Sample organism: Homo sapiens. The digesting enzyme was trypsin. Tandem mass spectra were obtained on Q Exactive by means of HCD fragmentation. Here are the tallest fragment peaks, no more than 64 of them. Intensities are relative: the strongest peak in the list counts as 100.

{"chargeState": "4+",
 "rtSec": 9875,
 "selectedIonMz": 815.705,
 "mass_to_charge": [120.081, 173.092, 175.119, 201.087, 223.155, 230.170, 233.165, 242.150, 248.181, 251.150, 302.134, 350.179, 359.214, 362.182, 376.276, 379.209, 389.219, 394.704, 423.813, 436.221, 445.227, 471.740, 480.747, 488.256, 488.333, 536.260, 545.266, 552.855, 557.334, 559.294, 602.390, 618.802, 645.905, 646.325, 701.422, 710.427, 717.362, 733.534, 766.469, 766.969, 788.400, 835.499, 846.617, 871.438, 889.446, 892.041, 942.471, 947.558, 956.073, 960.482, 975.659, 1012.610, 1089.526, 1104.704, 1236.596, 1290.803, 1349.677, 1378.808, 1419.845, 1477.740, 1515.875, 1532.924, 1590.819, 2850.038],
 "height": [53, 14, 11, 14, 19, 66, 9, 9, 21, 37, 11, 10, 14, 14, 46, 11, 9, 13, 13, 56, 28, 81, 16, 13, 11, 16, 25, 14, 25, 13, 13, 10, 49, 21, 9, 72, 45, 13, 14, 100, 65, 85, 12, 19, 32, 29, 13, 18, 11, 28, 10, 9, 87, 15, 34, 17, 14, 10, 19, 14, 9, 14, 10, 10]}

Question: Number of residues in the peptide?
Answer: It has 23 residues.

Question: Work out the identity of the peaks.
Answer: 120.081 is immonium F, 173.092 is internal AT, 201.087 is internal EA, 223.155 is internal LH-CO, 230.170 is tag ion, 242.150 is internal LQ, 251.150 is internal LH, 302.134 is internal TAE, 359.214 is b1, 376.276 is y1, 379.209 is internal QLH, 389.219 is internal FLQ, 423.813 is y3++, 488.256 is b2, 488.333 is y4++, 552.855 is y5++, 557.334 is y10+++, 559.294 is b3, 602.390 is y6++, 645.905 is y7++, 646.325 is b4, 701.422 is y8-H2O++, 710.427 is y8++, 717.362 is b5, 733.534 is y2, 766.969 is y9++, 788.400 is b6, 835.499 is y10++, 846.617 is y3, 871.438 is b7-H2O, 889.446 is b7, 892.041 is y11++, 942.471 is b8-H2O, 947.558 is y12-NH3++, 956.073 is y12++, 960.482 is b8, 975.659 is y4, 1012.610 is y13++, 1089.526 is b9, 1104.704 is y5, 1236.596 is b10, 1290.803 is y7, 1349.677 is b11, 1419.845 is y8, 1477.740 is b12, 1532.924 is y9, 1590.819 is b13

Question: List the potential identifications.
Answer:
  [TMT6plex]-EEASAATAEFLQLHLESVEELK[TMT6plex]K[TMT6plex], 99%